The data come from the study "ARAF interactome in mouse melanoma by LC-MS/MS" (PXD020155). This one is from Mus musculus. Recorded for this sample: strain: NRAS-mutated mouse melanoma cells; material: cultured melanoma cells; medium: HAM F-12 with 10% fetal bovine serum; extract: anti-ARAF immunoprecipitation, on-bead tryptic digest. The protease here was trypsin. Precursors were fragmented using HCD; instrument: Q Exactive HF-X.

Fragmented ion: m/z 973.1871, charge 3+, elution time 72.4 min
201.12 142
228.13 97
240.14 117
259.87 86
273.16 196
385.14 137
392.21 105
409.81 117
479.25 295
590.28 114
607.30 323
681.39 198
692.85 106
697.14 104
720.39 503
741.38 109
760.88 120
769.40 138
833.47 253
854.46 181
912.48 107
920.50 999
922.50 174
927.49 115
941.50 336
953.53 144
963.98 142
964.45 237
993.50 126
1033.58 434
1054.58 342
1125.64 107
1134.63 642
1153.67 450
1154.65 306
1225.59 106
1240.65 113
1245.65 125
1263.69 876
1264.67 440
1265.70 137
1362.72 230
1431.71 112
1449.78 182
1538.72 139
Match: SLSGKPGGSLGIVSNNSVETISLLQSTSGK, probability 0.99
Mods: none; Theoretical neutral mass: 2916.5404 Da; Intensity explained: 64%; Bond coverage: 15 of 29; Observed mass: 2916.539 Da; Order not shown by the fragments: S1-L2, S3-G11, S14-N16, T27-K30
Labelled peaks:
201.12 142 b2
228.13 97 b5-18^2
240.14 117 ?
259.87 86 ?
273.16 196 y3-18
385.14 137 ?
392.21 105 y4
409.81 117 ?
479.25 295 y5
590.28 114 y6-17
607.30 323 y6
681.39 198 ?
692.85 106 ?
697.14 104 ?
720.39 503 y7
741.38 109 ?
760.88 120 ?
769.40 138 b17-18^2
833.47 253 y8
854.46 181 ?
912.48 107 ?
920.50 999 y9
922.50 174 ?
927.49 115 ?
941.50 336 b11
953.53 144 ?
963.98 142 ?
964.45 237 ?
993.50 126 ?
1033.58 434 y10
1054.58 342 b12
1125.64 107 ?
1134.63 642 y11
1153.67 450 b13
1154.65 306 ?
1225.59 106 ?
1240.65 113 ?
1245.65 125 y12-18
1263.69 876 y12
1264.67 440 ?
1265.70 137 ?
1362.72 230 y13
1431.71 112 ?
1449.78 182 y14
1538.72 139 ?